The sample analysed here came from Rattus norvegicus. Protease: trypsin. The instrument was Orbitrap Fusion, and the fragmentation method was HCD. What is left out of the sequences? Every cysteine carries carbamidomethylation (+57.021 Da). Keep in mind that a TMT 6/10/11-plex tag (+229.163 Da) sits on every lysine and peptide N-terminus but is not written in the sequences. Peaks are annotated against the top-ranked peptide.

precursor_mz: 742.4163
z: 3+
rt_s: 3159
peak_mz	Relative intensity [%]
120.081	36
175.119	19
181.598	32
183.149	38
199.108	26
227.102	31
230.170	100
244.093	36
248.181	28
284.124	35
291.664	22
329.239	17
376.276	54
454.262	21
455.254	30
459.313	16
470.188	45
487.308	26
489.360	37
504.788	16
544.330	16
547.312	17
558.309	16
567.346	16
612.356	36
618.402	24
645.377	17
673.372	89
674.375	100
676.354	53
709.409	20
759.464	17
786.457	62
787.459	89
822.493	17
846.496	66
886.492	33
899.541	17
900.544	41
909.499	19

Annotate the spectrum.
376.28 y1 | 489.36 y2 | 618.40 y3 | 846.50 y5 | 329.24 b1 | 547.31 b3 | 676.35 b4 | 886.49 b6 | 612.36 b4-64 | 709.41 b5-64 | 822.49 b6-64 | 284.12 int PAD | 230.17 cleaved tag

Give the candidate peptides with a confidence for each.
VM(ox)AEPIPLPADPMELK
Confidence: 0.99

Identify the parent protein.
Surfeit locus protein 1 (Surf1, Q9QXU2), residues 105 to 120 (other genes whose proteins hold it: 1).